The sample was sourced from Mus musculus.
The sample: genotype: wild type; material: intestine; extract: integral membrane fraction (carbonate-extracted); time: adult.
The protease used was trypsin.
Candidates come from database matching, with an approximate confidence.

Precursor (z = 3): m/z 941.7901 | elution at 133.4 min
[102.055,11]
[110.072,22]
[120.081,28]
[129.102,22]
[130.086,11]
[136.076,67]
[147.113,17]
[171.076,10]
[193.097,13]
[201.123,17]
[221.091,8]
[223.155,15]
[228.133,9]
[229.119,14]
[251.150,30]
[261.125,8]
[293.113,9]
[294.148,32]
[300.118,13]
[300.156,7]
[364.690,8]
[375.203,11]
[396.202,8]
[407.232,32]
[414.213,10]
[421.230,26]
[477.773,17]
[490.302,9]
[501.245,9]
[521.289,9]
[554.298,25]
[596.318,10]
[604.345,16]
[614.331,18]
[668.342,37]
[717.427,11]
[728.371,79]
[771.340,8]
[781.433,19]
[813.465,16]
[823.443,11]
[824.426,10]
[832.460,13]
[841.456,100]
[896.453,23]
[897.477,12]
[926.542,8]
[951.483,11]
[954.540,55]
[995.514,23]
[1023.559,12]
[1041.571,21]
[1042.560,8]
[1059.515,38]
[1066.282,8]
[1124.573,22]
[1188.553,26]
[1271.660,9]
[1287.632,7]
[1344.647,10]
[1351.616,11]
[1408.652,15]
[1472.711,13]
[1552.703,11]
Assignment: HLYSLNLLSTEGSGYEYDINFLM[+15.9949]K - 99%
Chemical formula: C128H191N29O41S
Monoisotopic mass: 2822.3473 Da
Intensity explained: 91%
From protein: Angiotensin-converting enzyme (Ace, P09470)
Protein's organism: Mus musculus
Neutral mass: 2822.348 Da
Fragment assignments: b7 841.46, b6 728.37, immonium Y 136.08, b8 954.54, y8 1059.52, y5 668.34, y3 407.23, y2 294.15, b2 251.15, immonium F 120.08, y9 1188.55, b7^2 421.23, y4 554.30, y7 896.45, y8-CH4SO 995.51, immonium H 110.07, y1-H2O 129.10, b9 1041.57, y6 781.43, b5 614.33, SL internal 201.12, y1 147.11, b8^2 477.77, a7 813.47, y5-CH4SO 604.35, a2 223.16, y11 1408.65, DI internal 229.12, GY-CO internal 193.10, y7-CH4SO 832.46, b9-H2O 1023.56, b7-H2O 823.44, y13 1552.70, y1-NH3 130.09, y10 1351.62, INF internal 375.20, immonium E 102.06, y6-CH4SO 717.43, b3 414.21, b7-NH3 824.43, b5-H2O 596.32, y11-CH4SO 1344.65, b4 501.25, YE internal 293.11, LN internal 228.13, b11 1271.66, y4-CH4SO 490.30, b9^2 521.29, b6^2 364.69, b3-H2O 396.20, a8 926.54, GY internal 221.09, LM[+15.9949] internal 261.13, y10-CH4SO 1287.63